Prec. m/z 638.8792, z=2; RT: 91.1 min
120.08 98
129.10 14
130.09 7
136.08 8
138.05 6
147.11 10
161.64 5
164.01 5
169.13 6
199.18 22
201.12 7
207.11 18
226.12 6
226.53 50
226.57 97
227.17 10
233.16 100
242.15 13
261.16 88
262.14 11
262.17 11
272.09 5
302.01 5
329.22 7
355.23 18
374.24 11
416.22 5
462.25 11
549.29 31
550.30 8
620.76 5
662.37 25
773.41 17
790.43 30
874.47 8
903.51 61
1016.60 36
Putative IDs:
1. FLILQISSLDK [high, 99%]
Mods: none | Theoretical neutral mass: 1275.7438 Da | Precursor mass error: +0.0 ppm | Explained intensity: 71% | Bond coverage: 8 of 10 | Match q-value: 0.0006
Identified fragments: 147.11 y(1), 262.14 y(2), 462.25 y(4), 549.29 y(5), 662.37 y(6), 790.43 y(7), 903.51 y(8), 1016.60 y(9), 261.16 b(2), 374.24 b(3), 129.10 y(1)-H2O, 130.09 y(1)-NH3, 773.41 y(7)-NH3, 233.16 a(2), 199.18 internal LI-CO, 201.12 internal IS, 227.17 internal LI, 242.15 internal LQ, 355.23 internal ILQ, 120.08 imm(F)

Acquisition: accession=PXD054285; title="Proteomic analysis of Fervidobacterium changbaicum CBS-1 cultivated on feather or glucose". The sample material stems from Fervidobacterium changbaicum. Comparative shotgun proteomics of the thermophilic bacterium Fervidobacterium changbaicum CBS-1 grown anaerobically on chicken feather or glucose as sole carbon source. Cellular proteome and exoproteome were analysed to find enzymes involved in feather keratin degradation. Sample conditions: strain: CBS-1; genome: CP026721. The sample was digested using trypsin. Instrument for these spectra: Orbitrap Exploris 480.